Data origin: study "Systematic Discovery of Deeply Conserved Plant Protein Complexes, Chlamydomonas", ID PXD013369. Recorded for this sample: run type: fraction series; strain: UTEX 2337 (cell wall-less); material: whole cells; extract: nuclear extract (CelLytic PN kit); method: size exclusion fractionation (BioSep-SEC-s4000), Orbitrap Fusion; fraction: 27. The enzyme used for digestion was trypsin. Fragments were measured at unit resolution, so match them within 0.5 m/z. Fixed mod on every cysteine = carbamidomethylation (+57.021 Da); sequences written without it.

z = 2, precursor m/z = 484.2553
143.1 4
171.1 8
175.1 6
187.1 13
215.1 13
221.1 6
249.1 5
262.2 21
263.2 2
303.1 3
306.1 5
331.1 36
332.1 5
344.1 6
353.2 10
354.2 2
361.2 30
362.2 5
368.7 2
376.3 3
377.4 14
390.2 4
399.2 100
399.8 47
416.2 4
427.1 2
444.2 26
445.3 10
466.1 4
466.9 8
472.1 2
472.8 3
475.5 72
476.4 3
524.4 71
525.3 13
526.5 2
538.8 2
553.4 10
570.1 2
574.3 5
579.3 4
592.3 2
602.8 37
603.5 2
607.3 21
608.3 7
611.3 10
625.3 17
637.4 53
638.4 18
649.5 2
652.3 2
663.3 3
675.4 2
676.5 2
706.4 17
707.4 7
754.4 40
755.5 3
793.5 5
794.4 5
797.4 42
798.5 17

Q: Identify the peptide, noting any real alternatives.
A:
- GLCLYVSR: high, 99%

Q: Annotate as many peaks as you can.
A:
143.1  a2
171.1  b2
175.1  y1
262.2  y2
303.1  a3
331.1  b3
361.2  y3
362.2  y3 13C
399.2  y6^2+
444.2  b4
445.3  b4 13C
475.5  parent-H2O^2+
524.4  y4
525.3  y4 13C
579.3  a5
607.3  b5
608.3  b5 13C
637.4  y5
638.4  y5 13C
706.4  b6
707.4  b6 13C
793.5  b7
797.4  y6
798.5  y6 13C

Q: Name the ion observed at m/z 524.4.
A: The peak at m/z 524.4 is the ion y4, which here means the last 4 residues (YVSR), charge 1+.

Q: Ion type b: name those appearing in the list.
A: b2, b3, b4, b5, b6 and b7.

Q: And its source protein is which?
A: Uncharacterized protein (CHLRE_09g394350v5, A0A2K3DDA3), residues 802 to 809.